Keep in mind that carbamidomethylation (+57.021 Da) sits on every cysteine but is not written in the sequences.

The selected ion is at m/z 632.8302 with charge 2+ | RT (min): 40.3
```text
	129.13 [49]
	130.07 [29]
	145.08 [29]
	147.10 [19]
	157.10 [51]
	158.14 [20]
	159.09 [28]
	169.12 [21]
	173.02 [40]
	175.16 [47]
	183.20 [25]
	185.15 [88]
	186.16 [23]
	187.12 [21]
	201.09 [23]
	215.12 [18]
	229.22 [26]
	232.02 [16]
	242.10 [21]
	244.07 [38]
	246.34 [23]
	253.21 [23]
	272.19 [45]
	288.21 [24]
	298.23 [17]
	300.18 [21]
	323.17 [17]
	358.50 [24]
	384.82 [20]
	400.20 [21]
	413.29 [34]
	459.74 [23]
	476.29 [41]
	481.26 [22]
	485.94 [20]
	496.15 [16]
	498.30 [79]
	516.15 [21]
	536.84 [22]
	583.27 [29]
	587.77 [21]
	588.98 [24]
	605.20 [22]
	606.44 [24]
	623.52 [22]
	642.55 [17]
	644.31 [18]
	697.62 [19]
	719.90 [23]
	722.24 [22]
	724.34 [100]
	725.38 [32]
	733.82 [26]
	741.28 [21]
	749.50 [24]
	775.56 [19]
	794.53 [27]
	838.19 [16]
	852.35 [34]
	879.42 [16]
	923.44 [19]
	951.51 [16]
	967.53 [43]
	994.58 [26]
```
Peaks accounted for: 175.16 = y1 +R; 498.30 = y4 +PPE; 724.34 = y6 +PE; 852.35 = y7 +Q; 967.53 = y8 +D; 185.15 = b2 +LA; 298.23 = b3 +L; 413.29 = b4 +D; 481.26 = y4-NH3; 749.50 = b7-H2O; 157.10 = a2 or y1-H2O; 725.38 = y6 isotope
Matches:
1. LALDQPEPPER (99%)
Modified residues: none
Chemical formula: C55H89N15O19
Theoretical neutral mass: 1263.6459 Da
Intensity explained: 32%
Bonds covered: 6 of 10
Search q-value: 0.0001
Protein match: Acyl-CoA thioesterase (MSMEI_3723, I7G3N4)
Location: 165-175
Species: Mycolicibacterium smegmatis
Measured neutral mass: 1263.646 Da
Order taken from the database: L1-A2, P6-E7, P8-E10

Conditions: Organism of origin: Mycolicibacterium smegmatis. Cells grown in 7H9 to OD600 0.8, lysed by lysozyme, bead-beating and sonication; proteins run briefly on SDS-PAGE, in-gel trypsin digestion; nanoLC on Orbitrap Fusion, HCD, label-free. Sample conditions: material: whole cells; medium: Middlebrook 7H9; time: mid-exponential phase (OD600 0.8); genotype: nagA deletion mutant. The protein sample was treated with trypsin for digestion. Recorded on Orbitrap Fusion. MS2 resolution: low (0.5 m/z tolerance).